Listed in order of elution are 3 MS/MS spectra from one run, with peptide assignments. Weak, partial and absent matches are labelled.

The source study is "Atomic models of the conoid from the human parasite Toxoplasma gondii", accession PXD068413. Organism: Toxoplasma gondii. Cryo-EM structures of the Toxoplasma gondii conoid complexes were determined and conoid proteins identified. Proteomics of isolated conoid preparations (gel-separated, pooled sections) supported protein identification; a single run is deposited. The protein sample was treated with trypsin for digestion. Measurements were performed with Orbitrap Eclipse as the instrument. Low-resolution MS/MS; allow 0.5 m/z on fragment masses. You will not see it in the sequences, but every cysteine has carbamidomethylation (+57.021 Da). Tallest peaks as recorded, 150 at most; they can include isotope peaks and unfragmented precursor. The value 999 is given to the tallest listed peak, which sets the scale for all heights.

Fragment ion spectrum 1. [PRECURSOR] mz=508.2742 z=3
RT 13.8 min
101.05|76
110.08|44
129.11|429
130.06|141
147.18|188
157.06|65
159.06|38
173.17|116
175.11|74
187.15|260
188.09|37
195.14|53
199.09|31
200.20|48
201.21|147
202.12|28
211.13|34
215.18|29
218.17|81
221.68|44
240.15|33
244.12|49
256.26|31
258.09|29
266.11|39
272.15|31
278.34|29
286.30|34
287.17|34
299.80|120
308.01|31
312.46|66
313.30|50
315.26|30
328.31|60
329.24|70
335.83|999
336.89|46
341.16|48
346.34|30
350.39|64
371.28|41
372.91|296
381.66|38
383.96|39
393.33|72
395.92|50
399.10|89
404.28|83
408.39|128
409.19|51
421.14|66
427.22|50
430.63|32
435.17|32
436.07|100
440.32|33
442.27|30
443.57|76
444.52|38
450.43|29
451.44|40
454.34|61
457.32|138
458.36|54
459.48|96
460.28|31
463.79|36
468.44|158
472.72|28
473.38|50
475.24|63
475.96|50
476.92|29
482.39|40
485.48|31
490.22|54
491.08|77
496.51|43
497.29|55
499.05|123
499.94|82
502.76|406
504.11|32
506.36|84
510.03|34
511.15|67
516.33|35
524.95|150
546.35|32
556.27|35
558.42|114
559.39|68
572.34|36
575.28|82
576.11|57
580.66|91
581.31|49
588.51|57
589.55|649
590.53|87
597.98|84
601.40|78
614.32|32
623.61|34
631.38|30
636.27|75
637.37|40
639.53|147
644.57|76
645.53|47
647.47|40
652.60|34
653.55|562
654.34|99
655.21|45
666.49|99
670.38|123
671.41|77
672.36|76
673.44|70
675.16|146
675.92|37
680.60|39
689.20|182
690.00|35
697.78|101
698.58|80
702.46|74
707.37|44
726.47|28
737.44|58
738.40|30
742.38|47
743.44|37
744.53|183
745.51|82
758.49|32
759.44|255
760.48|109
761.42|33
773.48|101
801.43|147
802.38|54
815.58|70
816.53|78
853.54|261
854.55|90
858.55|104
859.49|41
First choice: RRELDHQLEQAK [confident, 98%]
Theoretical neutral mass: 1521.8012 Da | Matched intensity: 36% | Bond coverage: 7 of 11 | Residues whose order the peaks leave open: R1-E3, L4-D5, H6-Q7
Annotated peaks: 129.11 a1 or y1-18, 147.18 y1, 201.21 y2-17, 218.17 y2, 335.83 b5^2+, 346.34 y3, 404.28 b6^2+ or y10^3+, 442.27 b3, 457.32 y4-18, 458.36 y4-18 13C, 468.44 b7^2+, 502.76 p-18^3+, 524.95 b8^2+, 589.55 b9^2+, 653.55 b10^2+, 670.38 b5, 689.20 b11^2+, 853.54 y7, 854.55 y7 13C

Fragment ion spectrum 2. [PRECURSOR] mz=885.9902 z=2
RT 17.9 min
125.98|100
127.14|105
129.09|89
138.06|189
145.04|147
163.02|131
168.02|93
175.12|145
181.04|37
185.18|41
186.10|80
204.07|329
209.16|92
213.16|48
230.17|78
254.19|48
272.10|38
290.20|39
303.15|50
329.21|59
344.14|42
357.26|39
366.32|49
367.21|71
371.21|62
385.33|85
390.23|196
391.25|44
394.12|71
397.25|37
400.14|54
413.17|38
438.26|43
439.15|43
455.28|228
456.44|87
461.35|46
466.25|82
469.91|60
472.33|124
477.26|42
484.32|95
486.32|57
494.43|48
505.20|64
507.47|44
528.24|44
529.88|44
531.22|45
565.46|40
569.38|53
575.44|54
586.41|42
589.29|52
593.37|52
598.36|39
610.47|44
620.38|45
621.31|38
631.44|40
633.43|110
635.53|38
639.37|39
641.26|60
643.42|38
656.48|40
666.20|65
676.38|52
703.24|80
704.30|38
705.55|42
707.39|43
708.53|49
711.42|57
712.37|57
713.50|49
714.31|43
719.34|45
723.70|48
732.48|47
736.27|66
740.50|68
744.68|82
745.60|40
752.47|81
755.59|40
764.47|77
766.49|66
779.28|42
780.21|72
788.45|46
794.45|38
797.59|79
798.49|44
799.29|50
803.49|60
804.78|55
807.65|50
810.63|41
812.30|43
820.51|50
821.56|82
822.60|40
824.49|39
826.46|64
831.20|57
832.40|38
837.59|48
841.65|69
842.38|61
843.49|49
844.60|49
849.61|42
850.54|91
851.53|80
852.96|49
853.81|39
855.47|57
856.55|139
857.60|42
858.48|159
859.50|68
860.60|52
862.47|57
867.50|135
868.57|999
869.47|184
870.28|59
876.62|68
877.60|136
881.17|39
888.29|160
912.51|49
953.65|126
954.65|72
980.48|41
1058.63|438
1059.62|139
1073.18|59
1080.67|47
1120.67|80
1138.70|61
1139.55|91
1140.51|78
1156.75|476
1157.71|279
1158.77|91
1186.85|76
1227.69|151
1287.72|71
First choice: unknown

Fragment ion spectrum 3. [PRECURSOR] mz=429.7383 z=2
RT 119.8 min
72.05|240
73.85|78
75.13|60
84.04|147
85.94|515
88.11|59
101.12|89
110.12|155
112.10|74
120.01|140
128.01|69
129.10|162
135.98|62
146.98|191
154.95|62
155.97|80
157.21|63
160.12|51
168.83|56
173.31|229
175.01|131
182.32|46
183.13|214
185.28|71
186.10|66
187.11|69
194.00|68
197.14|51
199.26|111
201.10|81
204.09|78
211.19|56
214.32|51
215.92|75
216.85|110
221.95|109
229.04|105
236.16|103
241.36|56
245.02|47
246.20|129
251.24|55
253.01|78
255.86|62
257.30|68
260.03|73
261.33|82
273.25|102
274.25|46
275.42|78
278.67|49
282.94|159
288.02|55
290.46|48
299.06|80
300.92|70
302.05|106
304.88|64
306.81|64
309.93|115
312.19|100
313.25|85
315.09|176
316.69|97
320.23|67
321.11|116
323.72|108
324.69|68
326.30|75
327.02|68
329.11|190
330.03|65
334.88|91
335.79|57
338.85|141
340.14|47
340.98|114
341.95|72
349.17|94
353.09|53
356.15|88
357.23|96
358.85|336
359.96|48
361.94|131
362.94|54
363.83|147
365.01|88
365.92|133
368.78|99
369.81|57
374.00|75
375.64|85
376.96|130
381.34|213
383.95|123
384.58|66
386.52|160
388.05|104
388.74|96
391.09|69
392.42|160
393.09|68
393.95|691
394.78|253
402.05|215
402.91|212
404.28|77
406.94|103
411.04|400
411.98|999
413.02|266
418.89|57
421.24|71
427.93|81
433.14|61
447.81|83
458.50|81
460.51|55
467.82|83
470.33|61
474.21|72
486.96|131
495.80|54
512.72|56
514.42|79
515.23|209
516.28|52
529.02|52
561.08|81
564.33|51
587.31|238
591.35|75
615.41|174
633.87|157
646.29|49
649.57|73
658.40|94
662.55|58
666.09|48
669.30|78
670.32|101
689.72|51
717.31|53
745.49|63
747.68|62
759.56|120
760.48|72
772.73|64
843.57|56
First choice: AEAGKSAPK [fairly confident, 85%]
Theoretical neutral mass: 857.4607 Da | Matched intensity: 13% | Bond coverage: 7 of 8 | Residues whose order the peaks leave open: A7-P8
Annotated peaks: 129.10 y1-18, 146.98 y1, 183.13 b2-18, 201.10 b2, 315.09 y3, 329.11 b4, 393.95 y8^2+, 402.05 y4, 587.31 y6, 658.40 y7